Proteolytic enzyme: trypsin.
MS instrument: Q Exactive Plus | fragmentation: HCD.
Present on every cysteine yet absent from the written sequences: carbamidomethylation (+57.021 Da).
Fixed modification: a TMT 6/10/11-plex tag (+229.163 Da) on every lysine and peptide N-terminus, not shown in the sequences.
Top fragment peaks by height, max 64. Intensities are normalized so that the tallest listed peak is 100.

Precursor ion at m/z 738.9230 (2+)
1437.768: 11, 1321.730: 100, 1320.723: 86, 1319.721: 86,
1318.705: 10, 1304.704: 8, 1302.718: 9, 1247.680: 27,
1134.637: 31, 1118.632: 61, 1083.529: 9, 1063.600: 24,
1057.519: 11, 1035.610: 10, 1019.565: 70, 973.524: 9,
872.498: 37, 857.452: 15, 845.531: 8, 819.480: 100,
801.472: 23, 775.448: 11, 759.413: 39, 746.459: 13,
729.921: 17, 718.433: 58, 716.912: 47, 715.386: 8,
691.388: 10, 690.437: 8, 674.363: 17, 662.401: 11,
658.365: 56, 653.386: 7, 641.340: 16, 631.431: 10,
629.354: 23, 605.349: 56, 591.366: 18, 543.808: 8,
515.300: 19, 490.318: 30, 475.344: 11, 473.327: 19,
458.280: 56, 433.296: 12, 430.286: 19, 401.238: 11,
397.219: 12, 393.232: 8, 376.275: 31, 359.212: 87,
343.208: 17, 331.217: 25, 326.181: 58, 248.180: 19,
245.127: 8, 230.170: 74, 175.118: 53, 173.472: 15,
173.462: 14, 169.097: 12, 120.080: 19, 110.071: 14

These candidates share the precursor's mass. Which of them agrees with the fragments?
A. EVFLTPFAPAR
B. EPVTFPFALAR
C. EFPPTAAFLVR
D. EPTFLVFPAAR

A
Matched b and y ions: 15 for A, 5 for B, 4 for C and 5 for D.

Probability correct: 99%
Marked peaks: immonium F = 120.080 | int. AP = 169.097 | y1 = 175.118 | intact tag = 230.170 | int. PF = 245.127 | y3-NH3 = 326.181 | a1 = 331.217 | y3 = 343.208 | b1 = 359.212 | y4-NH3 = 397.219 | a2 = 430.286 | b2 = 458.280 | b3 = 605.349 | y6-NH3 = 641.340 | y6 = 658.365 | a4 = 690.437 | b4 = 718.433 | p-H2O 2+ = 729.921 | y7 = 759.413 | b5-H2O = 801.472 | b5 = 819.480 | y8 = 872.498 | y9 = 1019.565 | a7 = 1035.610 | b7 = 1063.600 | y10 = 1118.632 | b8 = 1134.637 | b10 = 1302.718